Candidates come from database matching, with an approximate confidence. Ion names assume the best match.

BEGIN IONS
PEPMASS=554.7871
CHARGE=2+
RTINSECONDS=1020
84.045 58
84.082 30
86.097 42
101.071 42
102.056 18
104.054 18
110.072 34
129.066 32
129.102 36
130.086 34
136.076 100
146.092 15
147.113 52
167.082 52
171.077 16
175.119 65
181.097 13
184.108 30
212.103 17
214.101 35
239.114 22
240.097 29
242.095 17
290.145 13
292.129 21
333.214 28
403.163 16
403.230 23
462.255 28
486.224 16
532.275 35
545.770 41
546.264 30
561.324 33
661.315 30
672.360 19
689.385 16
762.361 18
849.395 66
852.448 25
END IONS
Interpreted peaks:
ion	m/z
y1	147.113
y3	333.214
y4	462.255
y5	561.324
y6	689.385
y7	852.448
y1-H2O	129.102
y1-NH3	130.086
y6-NH3	672.360
b2-H2O	239.114
b2-NH3	240.097
b3-NH3	403.163
a1	101.071
internal-QY	292.129
immonium E-H2O	84.045
immonium K-NH3	84.082
immonium E	102.056
immonium Y	136.076
Peptide matches:
#1 QQYQVESVK - 99%
Modifications: none | Molecular formula: C48H77N13O17 | Calculated mass: 1107.5560 Da | Share of listed intensity explained: 48% | Bonds covered: 6 of 8 | Stretches of unproven order: S7-V8

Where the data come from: Proteolysis was carried out with trypsin. Tandem mass spectra were obtained by HCD.